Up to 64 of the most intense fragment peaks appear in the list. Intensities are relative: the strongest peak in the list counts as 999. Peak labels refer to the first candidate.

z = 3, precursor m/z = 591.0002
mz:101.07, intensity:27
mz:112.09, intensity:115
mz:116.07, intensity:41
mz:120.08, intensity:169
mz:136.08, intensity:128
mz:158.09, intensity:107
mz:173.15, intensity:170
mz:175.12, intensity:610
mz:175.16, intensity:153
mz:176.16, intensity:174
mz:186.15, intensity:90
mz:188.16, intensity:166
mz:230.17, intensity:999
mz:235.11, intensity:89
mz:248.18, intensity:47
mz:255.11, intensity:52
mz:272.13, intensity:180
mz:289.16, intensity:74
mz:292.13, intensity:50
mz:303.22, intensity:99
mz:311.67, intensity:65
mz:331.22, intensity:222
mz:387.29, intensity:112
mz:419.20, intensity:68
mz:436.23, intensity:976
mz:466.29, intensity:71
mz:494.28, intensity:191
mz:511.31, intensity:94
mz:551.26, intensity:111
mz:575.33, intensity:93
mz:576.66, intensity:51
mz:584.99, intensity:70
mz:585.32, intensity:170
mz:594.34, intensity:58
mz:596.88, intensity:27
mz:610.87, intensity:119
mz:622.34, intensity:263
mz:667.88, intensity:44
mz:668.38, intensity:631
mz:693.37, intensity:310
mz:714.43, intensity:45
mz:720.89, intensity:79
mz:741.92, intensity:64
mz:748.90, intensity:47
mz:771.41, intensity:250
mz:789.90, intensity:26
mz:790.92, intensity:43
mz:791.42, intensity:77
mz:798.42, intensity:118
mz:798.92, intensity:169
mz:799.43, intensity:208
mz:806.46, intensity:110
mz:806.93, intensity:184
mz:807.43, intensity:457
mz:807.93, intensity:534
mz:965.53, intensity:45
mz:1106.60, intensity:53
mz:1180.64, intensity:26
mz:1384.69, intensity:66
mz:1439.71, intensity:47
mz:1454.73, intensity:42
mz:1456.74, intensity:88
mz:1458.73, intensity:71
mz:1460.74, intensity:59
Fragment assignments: 175.12 y(1), 289.16 y(2), 436.23 y(3), 965.53 y(5), 575.33 y(7)++, 720.89 y(9)++, 331.22 b(1), 494.28 b(2), 622.34 b(3), 693.37 b(4), 806.46 b(5), 668.38 b(7)++, 741.92 b(8)++, 158.09 y(1)-NH3, 272.13 y(2)-NH3, 419.20 y(3)-NH3, 303.22 a(1), 466.29 a(2), 594.34 a(3), 584.99 p-H2O+++, 585.32 p-NH3+++, 292.13 int. YQ, 714.43 int. AIK[+229.1629]D[+57.0215], 791.42 int. K[+229.1629]D[+57.0215]FN, 101.07 Q immonium, 112.09 R-NH3 immonium, 120.08 F immonium, 136.08 Y immonium, 230.17 intact tag
First choice: [+229.1629]-TYQAIK[+229.1629]D[+57.0215]FNR
Confidence: medium, 70%
Lower-ranked matches: other, very low, 30%

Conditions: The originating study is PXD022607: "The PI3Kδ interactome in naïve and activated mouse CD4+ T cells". Species of origin: Mus musculus. Recorded for this sample: material: CD4+ T cell blasts; extract: streptavidin affinity purification; mixed: p110δ-AviTag vs control pull-down, unstimulated vs TCR-stimulated. Digestion enzyme: trypsin. MS2 spectra: HCD, acquired on Q Exactive Plus.